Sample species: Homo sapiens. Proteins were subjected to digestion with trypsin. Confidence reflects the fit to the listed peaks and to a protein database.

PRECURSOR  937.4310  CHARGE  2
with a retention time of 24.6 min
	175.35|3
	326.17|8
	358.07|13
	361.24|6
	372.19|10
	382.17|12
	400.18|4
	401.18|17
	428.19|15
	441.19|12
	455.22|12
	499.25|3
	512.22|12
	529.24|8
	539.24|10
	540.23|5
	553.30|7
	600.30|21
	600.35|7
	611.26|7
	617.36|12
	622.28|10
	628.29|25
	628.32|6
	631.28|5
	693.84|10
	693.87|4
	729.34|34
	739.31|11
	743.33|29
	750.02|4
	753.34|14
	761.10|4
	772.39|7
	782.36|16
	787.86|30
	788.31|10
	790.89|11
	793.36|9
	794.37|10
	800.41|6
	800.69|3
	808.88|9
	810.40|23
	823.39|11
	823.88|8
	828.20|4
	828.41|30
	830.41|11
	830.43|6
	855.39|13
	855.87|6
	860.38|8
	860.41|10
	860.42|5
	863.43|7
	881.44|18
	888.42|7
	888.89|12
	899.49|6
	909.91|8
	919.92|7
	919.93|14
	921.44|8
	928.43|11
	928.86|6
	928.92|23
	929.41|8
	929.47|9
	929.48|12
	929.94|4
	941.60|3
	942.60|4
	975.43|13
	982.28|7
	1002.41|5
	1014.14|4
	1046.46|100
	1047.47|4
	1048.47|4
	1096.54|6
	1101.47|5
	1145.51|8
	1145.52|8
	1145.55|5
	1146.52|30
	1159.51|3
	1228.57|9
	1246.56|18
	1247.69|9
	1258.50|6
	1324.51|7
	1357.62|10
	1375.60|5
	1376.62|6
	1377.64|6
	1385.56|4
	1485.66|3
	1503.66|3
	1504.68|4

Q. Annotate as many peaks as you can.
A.
y(5)	617.36
y(6) +Y[Phospho]	860.38
y(7) +D	975.43
y(8) +A	1046.46
y(9) +V	1145.52
y(10) +T	1246.56
y(11) +E	1375.60
y(12) +Q	1503.66
y(13)++ +A	787.86
y(14)++ +A	823.39
b(5)	499.25
b(6) +E	628.29
b(7) +T	729.34
b(8) +V	828.41
b(12)	1385.56
y(5)-NH3	600.35
y(10)-H2O	1228.57
y(11)-H2O	1357.62
y(12)-H2O	1485.66
y(12)-H2O++	743.33
b(6)-NH3	611.26
b(8)-H2O	810.40
b(9)-H2O	881.44
a(6)	600.30
a(8)	800.41
precursor-H2O++	928.43
precursor-NH3++	928.92
EAAQ internal	400.18

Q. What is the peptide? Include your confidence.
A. VEAAQETVADY[Phospho]QQTIK - almost certain, 99%

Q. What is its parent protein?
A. Dynactin subunit 1 (DCTN1, Q14203), residues 503 to 518.